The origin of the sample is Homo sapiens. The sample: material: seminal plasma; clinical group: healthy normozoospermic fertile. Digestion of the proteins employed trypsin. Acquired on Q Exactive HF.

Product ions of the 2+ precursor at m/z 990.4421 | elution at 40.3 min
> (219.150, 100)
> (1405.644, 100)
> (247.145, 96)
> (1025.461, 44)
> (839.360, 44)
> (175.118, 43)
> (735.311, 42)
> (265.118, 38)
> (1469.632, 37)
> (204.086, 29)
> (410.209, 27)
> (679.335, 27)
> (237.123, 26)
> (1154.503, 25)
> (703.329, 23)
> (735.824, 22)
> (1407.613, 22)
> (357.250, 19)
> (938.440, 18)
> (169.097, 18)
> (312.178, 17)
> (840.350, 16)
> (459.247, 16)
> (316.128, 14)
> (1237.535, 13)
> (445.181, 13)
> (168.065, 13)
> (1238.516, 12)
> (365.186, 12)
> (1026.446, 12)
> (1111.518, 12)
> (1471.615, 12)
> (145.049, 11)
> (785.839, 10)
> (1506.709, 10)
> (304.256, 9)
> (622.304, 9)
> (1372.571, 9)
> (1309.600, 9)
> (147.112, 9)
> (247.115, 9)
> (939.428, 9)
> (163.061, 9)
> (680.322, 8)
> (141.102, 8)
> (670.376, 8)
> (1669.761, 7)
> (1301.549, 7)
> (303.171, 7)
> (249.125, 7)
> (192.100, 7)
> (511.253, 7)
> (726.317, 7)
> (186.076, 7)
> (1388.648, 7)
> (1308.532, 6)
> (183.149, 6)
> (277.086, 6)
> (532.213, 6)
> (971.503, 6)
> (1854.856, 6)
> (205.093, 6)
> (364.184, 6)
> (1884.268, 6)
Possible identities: {"FVYTPAM[Oxidation]ESVC[Carbamidomethyl]GYFHR": "99%"}
Calculated monoisotopic mass: 1978.8706 Da | Precursor mass error: -0.5 ppm | Matched intensity: 58% | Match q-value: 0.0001 | Precursor neutral mass: 1978.870 Da | Order not shown by the fragments: F1-V2
Identified fragments: 141.102 (internal-PA-CO), 169.097 (internal-PA), 175.118 (y1), 219.150 (a2), 237.123 (internal-YT-CO), 247.145 (b2), 265.118 (internal-YT), 277.086 (internal-M[Oxidation]E), 312.178 (y2), 364.184 (internal-VYT), 410.209 (b3), 459.247 (y3), 511.253 (b4), 622.304 (y4), 679.335 (b6), 726.317 (y12-H2O^2), 735.311 (y12^2), 785.839 (y13^2), 839.360 (y6), 938.440 (y7), 1025.461 (y8), 1154.503 (y9), 1237.535 (y10-CH4SO), 1301.549 (b11), 1372.571 (y11), 1469.632 (y12)